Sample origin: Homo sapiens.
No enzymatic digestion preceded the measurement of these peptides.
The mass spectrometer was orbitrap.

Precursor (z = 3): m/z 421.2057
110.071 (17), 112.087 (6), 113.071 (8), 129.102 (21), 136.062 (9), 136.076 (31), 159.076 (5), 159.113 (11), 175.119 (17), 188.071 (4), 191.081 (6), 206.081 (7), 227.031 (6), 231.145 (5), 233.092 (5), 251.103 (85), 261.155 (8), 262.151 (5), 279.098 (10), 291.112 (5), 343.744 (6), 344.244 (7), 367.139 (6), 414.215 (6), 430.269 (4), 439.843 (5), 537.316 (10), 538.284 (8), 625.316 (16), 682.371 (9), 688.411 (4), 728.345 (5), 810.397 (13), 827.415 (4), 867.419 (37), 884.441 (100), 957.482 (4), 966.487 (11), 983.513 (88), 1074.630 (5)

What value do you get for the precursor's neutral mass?
1260.595 Da, from (m/z − 1.00728) × 3.

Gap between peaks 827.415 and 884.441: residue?
Peak-to-peak difference 57.026; matches glycine (G), residue mass 57.021.

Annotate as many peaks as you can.
175.119 is y1 +R | 262.151 is y2 +S | 827.415 is y7 | 414.215 is y7++ | 884.441 is y8 +G | 983.513 is y9 +V | 279.098 is b2 +DY | 538.284 is y4-NH3 | 625.316 is y5-NH3 | 810.397 is y7-NH3 | 867.419 is y8-NH3 | 966.487 is y9-NH3 | 251.103 is a2 | 110.071 is immonium H | 112.087 is immonium R-NH3 | 136.076 is immonium Y

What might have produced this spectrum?
DYVGGQSHRSR
Assignment confidence: 0.99
Competing matches: -